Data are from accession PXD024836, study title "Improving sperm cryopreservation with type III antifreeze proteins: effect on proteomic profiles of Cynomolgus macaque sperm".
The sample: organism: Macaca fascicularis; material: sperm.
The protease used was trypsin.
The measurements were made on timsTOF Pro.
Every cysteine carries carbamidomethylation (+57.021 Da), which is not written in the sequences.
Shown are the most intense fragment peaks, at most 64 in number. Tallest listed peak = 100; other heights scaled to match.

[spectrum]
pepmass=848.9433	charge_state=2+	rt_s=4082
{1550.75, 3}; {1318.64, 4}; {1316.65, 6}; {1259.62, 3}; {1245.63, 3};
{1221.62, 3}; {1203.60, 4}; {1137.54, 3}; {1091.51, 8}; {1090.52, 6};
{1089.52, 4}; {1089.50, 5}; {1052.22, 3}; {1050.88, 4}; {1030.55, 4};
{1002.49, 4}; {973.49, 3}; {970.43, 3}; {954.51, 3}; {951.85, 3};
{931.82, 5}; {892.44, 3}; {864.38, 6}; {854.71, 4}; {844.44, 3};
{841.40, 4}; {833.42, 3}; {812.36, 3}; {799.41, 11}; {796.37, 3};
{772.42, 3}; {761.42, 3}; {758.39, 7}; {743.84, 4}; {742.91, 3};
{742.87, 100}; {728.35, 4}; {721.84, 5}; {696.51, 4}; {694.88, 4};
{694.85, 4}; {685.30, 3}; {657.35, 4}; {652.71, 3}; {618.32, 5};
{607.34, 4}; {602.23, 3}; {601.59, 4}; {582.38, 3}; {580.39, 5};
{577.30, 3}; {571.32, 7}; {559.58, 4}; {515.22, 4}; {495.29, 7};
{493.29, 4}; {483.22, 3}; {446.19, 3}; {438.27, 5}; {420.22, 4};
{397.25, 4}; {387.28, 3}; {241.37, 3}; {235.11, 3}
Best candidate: VLPAGGISYVVYEAMK
Probability correct: 90%
Chemical formula: C79H125N17O22S
Monoisotopic mass: 1695.8906 Da
Bond coverage: 7 of 15
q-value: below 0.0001
Residues whose order the peaks leave open: P3-A4, Y9-K16
Peak annotations:
438.27 → b5
495.29 → b6
742.87 → y14++
799.41 → y15++
1002.49 → y8
1089.52 → y9
1259.62 → y11
1316.65 → y12